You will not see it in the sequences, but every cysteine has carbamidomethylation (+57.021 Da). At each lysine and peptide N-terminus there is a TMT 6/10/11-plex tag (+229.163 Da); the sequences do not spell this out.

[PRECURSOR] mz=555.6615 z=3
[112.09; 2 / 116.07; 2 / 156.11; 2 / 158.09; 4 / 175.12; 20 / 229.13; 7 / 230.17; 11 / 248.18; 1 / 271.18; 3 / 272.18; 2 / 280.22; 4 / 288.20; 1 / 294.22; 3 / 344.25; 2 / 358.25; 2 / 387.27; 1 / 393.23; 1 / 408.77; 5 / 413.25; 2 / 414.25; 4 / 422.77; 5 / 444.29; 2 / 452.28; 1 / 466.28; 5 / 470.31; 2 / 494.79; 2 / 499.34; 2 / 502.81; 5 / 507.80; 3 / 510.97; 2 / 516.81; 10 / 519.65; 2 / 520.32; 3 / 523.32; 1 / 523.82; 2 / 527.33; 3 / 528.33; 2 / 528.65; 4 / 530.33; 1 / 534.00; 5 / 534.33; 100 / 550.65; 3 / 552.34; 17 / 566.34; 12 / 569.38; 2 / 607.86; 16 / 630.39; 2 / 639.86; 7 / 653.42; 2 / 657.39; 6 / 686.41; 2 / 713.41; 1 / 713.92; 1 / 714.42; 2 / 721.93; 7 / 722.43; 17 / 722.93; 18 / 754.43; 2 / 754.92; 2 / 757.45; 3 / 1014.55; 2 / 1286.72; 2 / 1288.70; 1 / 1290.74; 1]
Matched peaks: 175.12 is y1 | 288.20 is y2 | 387.27 is y3 | 294.22 is b1^2+ | 358.25 is b2^2+ | 422.77 is b3^2+ | 466.28 is b4^2+ | 516.81 is b5^2+ | 566.34 is b6^2+ | 639.86 is b7^2+ | 158.09 is y1-NH3 | 271.18 is y2-NH3 | 470.31 is y4-CH4SO | 569.38 is y5-CH4SO | 757.45 is y7-CH4SO | 1014.55 is y9-CH4SO | 507.80 is b5-H2O^2+ | 534.33 is prec-CH4SO^3+ | 112.09 is Imm-R-NH3 | 230.17 is tag ion
Shortlist: {"KQESTVM[+15.9949]VLR": 0.99}
Mods: oxidation on M7
Chemical formula: C66[13C]8H131N17[15N]2O21S
Calculated monoisotopic mass: 1663.9697 Da
Mass error: -4.2 ppm
Matched intensity: 53%
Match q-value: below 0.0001
Species: Mus musculus

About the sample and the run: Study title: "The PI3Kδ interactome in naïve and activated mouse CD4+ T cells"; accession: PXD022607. The sample under study is from Mus musculus. Conditions of this sample: material: CD4+ T cell blasts; extract: streptavidin affinity purification; mixed: p110δ-AviTag vs control pull-down, unstimulated vs TCR-stimulated. Digestion: trypsin. Spectra from Q Exactive Plus, fragmentation method HCD.